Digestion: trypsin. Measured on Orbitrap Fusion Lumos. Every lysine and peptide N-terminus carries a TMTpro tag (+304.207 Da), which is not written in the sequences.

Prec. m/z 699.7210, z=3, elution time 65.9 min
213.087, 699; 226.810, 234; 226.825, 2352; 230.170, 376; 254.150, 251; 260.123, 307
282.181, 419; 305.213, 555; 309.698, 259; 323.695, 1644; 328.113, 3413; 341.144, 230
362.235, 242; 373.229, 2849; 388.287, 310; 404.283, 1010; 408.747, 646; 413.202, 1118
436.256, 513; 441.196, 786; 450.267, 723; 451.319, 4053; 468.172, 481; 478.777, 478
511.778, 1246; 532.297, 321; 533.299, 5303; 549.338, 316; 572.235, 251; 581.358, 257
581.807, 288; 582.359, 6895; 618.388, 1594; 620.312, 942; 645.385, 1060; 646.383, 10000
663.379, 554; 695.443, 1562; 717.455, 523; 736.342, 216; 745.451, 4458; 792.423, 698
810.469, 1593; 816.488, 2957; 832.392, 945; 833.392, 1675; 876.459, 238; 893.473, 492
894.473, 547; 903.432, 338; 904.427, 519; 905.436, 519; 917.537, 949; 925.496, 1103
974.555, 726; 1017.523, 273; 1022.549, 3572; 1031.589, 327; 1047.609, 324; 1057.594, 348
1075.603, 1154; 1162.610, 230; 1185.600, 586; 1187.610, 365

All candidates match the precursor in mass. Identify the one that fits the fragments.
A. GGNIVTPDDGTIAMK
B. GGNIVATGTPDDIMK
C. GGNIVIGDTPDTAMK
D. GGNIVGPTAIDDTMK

B = GGNIVATGTPDDIMK. The matched b and y ions number 6 for A, 15 for B, 7 for C and 6 for D.

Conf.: confident
Marked peaks: {"b4": 646.383, "y2": 582.359, "b3": 533.299, "b5": 745.451, "y1": 451.319, "y6": 1022.549, "int PDD": 328.113, "b6": 816.488, "a4": 618.388, "y4": 810.469, "y3": 695.443, "y6(2+)": 511.778, "b9": 1075.603, "y5": 925.496, "b7": 917.537, "int PDDI": 441.196, "b8": 974.555, "int PD": 213.087, "whole tag": 305.213, "a5": 717.455, "b9-18": 1057.594, "a9": 1047.609, "int TGT": 260.123, "y8-18(2+)": 581.807, "int PDDIM": 572.235, "b1": 362.235, "y8-18": 1162.610}